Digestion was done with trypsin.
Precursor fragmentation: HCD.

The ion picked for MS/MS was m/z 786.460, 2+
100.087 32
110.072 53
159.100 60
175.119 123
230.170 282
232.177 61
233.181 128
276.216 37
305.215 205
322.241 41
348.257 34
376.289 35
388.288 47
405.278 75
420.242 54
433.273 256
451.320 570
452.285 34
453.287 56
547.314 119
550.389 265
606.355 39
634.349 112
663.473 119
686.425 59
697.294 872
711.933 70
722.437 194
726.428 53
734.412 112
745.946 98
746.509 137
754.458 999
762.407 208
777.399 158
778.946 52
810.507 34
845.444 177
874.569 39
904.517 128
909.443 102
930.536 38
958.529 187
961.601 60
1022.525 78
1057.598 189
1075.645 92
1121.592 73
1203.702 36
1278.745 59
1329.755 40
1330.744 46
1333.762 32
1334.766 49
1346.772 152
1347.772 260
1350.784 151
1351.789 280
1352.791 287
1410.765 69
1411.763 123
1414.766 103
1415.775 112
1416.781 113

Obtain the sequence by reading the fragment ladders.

Precursor neutral mass is 1570.905 Da (m/z 786.460, charge state 2+).

y series read C-terminus first; origin at water plus a proton (19.018):
y1 451.320: +432.302 = K(+304.21)
y2 550.389: +99.069 = V
y3 663.473: +113.084 = L/I
y4 810.507: +147.034 = M(+15.99)
Subtract the last y ion from the whole peptide (MH+): 761.41 = a gap, not read here

b fragments, read from the N-terminus, starting with one proton (1.007):
b1 433.273: +432.266 = Q with the terminal +304.21
b2 547.314: +114.041 = N
b3 634.349: +87.035 = S
b4 762.407: +128.058 = Q
b5 909.443: +147.036 = M(+15.99)
b6 1022.525: +113.082 = L/I
b7 1121.592: +99.067 = V
The last b ion falls 432.31 short of MH+ minus water, which corresponds to K(+304.21)

Peptide matched to the spectrum: [+304.2071]-QNSQM[+15.9949]IVK[+304.2071], computed mass 1570.900 Da. These steps cannot tell L from I.

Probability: 99%
Fragment assignments:
ion	m/z
tag ion	305.215
a1	405.278
b1	433.273
y1	451.320
b2	547.314
y2	550.389
a3	606.355
b3	634.349
y3	663.473
a4	734.412
y4-CH4SO	746.509
precursor-CH4SO^2	754.458
b4	762.407
y4	810.507
b5-CH4SO	845.444
y5-CH4SO	874.569
b5	909.443
b6-CH4SO	958.529
y6-CH4SO	961.601
b6	1022.525
b7-CH4SO	1057.598
y7-CH4SO	1075.645
b7	1121.592